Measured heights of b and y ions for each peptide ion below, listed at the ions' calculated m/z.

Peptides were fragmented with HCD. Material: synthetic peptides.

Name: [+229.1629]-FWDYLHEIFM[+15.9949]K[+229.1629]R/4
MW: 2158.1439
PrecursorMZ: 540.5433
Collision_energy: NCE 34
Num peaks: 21
175.119 42 y1
377.239 42 b1
402.560 739 y7^3
413.744 52 y4^2
440.255 94 y8^3
470.286 219 y5^2
494.609 333 y9^3
534.807 728 y6^2
546.279 156 b6^2
563.318 52 b2
603.337 999 y7^2
610.801 146 b7^2
659.879 125 y8^2
662.351 42 b11^3
667.343 83 b8^2
678.345 822 b3
740.877 21 b9^2
741.410 31 y9^2
798.924 21 y10^2
841.408 489 b4
954.492 281 b5

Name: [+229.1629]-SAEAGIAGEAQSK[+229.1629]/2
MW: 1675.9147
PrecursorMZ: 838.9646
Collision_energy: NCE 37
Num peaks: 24
317.202 460 b1
376.276 430 y1
388.239 360 b2
463.308 589 y2
517.282 969 b3
588.319 500 b4
591.366 330 y3
645.341 999 b5
662.403 529 y4
758.425 689 b6
791.446 130 y5
829.462 470 b7
848.468 559 y6
886.483 200 b8
919.505 679 y7
1015.526 410 b9
1032.589 110 y8
1086.563 200 b10
1089.610 340 y9
1160.647 290 y10
1214.621 160 b11
1289.690 120 y11
1301.653 60 b12
1360.727 110 y12

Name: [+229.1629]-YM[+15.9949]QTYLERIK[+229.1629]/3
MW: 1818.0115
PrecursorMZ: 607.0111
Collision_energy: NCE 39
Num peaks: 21
323.234 480 y3^2
376.276 999 y1
387.755 60 y4^2
393.234 400 b1
444.297 60 y5^2
489.360 639 y2
525.829 290 y6^2
540.269 80 b2
576.353 130 y7^2
640.382 190 y8^2
645.461 50 y3
665.837 20 b8^2
713.900 40 y9^2
769.375 100 b4
774.503 40 y4
887.588 40 y5
932.439 70 b5
1050.651 50 y6
1151.699 60 y7
1279.757 20 y8
1443.750 90 b9

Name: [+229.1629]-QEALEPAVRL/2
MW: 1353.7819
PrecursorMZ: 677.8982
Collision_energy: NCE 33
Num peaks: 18
132.102 10 y1
288.203 60 y2
358.229 360 b1
387.271 30 y3
458.309 10 y4
487.271 340 b2
555.361 999 y5
558.308 220 b3
612.351 380 b9^2
671.393 280 b4
684.404 100 y6
797.488 80 y7
800.435 859 b5
868.525 160 y8
897.488 10 b6
968.525 120 b7
997.568 140 y9
1067.593 50 b8

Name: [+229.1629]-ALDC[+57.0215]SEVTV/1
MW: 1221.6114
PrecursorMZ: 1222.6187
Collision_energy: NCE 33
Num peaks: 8
301.207 350 b1
414.291 190 b2
529.318 779 b3
689.349 200 b4
776.381 220 b5
905.424 999 b6
1004.492 539 b7
1105.540 180 b8

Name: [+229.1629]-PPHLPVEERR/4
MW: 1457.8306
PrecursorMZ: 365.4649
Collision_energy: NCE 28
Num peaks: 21
166.114 40 y2^2
175.119 190 y1
230.635 140 y3^2
262.480 30 y6^3
281.171 290 b3^2
295.156 20 y4^2
327.223 220 b1
331.220 60 y2
337.713 30 b4^2
344.690 80 y5^2
393.217 999 y6^2
424.276 120 b2
449.759 210 y7^2
460.263 30 y3
518.288 20 y8^2
561.335 310 b3
566.815 20 y9^2
589.305 50 y4
674.419 30 b4
688.374 40 y5
785.426 40 y6